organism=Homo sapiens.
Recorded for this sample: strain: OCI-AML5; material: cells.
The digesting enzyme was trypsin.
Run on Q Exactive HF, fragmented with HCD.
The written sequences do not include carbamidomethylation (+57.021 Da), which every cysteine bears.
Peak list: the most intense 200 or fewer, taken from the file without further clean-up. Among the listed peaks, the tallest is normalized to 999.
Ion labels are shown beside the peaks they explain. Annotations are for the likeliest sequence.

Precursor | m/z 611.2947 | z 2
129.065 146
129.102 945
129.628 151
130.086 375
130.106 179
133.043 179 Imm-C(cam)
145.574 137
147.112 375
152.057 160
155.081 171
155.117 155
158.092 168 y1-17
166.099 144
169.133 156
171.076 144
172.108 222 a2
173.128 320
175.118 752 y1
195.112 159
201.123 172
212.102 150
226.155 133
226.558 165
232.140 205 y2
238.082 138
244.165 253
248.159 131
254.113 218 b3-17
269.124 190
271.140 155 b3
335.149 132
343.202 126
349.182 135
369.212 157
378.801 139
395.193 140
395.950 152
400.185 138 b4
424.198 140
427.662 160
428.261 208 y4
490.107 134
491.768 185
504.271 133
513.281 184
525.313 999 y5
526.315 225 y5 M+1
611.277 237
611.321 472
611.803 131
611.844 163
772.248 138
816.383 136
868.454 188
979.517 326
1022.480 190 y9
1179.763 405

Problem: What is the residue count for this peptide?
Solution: It has 11 residues.

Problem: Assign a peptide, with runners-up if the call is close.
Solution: {"QAAECHPPVGR": "almost certain, 99%"}